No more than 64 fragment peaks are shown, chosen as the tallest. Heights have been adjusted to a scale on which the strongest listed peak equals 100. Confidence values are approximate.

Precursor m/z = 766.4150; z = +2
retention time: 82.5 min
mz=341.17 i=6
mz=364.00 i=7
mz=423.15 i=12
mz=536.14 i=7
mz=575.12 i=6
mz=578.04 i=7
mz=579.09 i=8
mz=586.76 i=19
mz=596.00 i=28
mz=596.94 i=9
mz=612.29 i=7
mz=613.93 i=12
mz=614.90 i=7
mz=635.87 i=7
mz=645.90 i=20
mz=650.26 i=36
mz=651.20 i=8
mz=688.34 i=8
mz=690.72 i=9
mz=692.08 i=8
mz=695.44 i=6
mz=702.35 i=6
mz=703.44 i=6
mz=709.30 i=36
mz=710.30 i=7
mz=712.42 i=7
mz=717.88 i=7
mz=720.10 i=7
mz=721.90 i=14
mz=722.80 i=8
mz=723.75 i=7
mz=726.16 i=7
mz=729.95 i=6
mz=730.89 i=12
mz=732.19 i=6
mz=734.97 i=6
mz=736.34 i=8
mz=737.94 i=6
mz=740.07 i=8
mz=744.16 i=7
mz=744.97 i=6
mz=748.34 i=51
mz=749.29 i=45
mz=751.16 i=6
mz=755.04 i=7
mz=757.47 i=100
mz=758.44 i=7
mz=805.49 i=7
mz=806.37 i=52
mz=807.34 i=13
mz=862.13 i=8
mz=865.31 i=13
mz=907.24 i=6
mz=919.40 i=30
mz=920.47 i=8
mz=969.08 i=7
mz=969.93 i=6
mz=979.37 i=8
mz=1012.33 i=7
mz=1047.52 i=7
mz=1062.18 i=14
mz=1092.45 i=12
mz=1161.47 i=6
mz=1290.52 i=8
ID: QLENQLGVNLFTR
Certainty: near certain
Mods: none
Calculated mass: 1530.8154 Da
Source protein: HTH-type transcriptional regulator HdfR (hdfR, Q8XAW1)
Organism: Escherichia coli
Precursor neutral mass: 1530.815 Da
Order not shown by the fragments: G7-V8, F11-R13
Matched peaks: precursor-H2O++ at 757.47; y(7) at 806.37; b(6)-NH3 at 709.30; y(5) at 650.26; y(8) at 919.40; y(11)++ at 645.90; y(7) isotope at 807.34; b(8)-NH3 at 865.31; b(10)-NH3 at 1092.45; y(3) at 423.15; y(5) isotope at 651.20; b(9)-NH3 at 979.37; y(8) isotope at 920.47; y(11) at 1290.52; b(6) at 726.16; y(9) at 1047.52; b(6)-NH3 isotope at 710.30; y(4) at 536.14; y(12)++ at 702.35; y(10) at 1161.47

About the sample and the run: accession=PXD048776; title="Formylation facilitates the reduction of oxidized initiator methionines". The sample derives from Escherichia coli. Conditions of this sample: method: C18 nanoLC, Orbitrap Fusion Lumos, positive mode, DDA CID. Protease: trypsin. Fragmentation: CID. Expect fragment mass errors of up to 0.5 m/z.